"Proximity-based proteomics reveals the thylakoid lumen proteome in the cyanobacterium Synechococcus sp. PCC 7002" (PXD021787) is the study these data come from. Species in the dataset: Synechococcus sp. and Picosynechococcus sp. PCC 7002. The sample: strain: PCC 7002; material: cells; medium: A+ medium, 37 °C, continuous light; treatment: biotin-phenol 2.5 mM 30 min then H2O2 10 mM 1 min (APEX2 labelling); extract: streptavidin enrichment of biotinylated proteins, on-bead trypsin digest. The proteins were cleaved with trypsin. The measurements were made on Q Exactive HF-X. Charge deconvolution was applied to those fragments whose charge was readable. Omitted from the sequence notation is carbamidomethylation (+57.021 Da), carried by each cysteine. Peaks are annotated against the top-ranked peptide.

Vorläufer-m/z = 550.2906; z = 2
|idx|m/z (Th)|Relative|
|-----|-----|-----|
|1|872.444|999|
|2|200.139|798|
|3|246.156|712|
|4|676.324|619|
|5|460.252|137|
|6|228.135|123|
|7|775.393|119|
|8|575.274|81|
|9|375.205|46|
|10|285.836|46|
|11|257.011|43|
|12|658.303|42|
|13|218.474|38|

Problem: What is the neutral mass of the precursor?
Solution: 1098.567 Da, i.e. (m/z − 1.00728) × 2.

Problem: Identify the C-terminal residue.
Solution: Arginine [R].

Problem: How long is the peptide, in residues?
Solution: The peptide has 10 residues.

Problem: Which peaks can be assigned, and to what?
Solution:
246.156  y2 +AR
460.252  y4 +VD
575.274  y5 +D
676.324  y6 +T
775.393  y7 +V
872.444  y8 +P
228.135  b2 +NL
200.139  a2

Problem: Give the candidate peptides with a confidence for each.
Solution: NLPVTDVDAR
Probability correct: 99%
Other contenders: none in contention